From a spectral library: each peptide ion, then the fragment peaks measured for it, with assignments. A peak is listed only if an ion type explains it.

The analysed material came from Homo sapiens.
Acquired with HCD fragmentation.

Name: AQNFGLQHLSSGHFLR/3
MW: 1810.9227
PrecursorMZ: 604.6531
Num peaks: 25
101.072 166 imm. Q
110.072 542 imm. H
120.082 489 imm. F
175.120 200 y1
183.078 602 b2-17
200.104 923 b2
201.125 279 int LS
234.125 174 int NF-28
262.120 211 int NF
314.148 190 b3
319.142 189 int NFG
527.288 299 y9^2
582.311 146 y10-18^2
582.805 215 y10-17^2
676.368 581 y12^2
716.386 242 y6
749.906 434 y13^2
798.415 295 y14-17^2
798.914 330 y14-17^2 13C
803.420 864 y7
806.926 999 y14^2
862.439 241 y15-17^2
862.941 291 y15-17^2 13C
916.504 552 y8
1053.565 401 y9
How sure: very strong